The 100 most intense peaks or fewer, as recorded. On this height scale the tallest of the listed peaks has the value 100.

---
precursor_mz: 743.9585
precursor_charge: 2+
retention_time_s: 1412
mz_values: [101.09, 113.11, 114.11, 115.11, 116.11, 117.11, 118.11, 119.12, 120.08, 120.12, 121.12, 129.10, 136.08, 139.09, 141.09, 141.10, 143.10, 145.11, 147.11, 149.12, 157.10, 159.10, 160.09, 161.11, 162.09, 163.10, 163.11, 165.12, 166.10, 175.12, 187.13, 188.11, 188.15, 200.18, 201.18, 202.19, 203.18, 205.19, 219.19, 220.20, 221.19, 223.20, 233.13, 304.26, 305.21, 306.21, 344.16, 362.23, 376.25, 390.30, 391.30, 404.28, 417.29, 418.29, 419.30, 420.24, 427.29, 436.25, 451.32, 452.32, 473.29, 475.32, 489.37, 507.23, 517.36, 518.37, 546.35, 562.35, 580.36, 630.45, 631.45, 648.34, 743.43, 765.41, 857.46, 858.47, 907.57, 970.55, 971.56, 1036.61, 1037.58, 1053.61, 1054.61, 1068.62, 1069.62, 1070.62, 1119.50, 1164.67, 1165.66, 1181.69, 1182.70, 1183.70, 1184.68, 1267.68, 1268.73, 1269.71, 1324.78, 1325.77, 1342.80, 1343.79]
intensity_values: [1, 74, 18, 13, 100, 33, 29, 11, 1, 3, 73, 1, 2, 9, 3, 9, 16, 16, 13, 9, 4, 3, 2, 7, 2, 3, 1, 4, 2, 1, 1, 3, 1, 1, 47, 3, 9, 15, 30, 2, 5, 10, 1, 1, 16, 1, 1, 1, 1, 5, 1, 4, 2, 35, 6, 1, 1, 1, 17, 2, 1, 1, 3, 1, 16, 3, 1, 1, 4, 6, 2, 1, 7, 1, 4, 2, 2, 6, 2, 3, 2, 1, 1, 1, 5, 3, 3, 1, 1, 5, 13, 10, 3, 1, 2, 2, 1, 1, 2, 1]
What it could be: {"(+304.21)-LVLNYEK(+304.21)": "secure, 99%"}
Chemical formula: C55[13C]14H115N15[15N]2O18; Calculated mass: 1485.9016 Da; Mass error: +0.5 ppm; Backbone bonds with an ion: 5 of 6; Organism: Acanthochromis polyacanthus; Observed mass: 1485.902 Da
Fragment assignments: 451.32 = y1; 580.36 = y2; 857.46 = y4; 970.55 = y5; 1069.62 = y6; 418.29 = b1; 517.36 = b2; 630.45 = b3; 562.35 = y2-H2O; 390.30 = a1; 489.37 = a2; 136.08 = immonium Y; 305.21 = intact tag; 113.11 = tag reporter; 114.11 = tag reporter; 115.11 = tag reporter; 116.11 = tag reporter; 117.11 = tag reporter; 118.11 = tag reporter; 119.12 = tag reporter; 120.12 = tag reporter; 121.12 = tag reporter; 306.21 = intact tag M+1; 391.30 = a1 M+1; 419.30 = b1 M+1; 452.32 = y1 M+1; 518.37 = b2 M+1; 631.45 = b3 M+1; 858.47 = y4 M+1; 1070.62 = y6 M+1

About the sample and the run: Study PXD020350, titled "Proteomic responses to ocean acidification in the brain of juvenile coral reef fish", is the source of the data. organism=Acanthochromis polyacanthus. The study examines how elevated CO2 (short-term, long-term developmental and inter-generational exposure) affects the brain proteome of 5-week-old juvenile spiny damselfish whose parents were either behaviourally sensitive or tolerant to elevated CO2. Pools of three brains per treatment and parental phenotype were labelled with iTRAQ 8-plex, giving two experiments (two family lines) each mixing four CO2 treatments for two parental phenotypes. Sample details: material: whole brain; time: juvenile, 5 weeks old; extract: protein, tryptic peptides, SCX fractionated; mixed channels: control and elevated CO2 (short-term, long-term, inter-generational) for sensitive and tolerant parental phenotypes. Peptides were generated by digestion with trypsin. Data acquired on Q Exactive HF.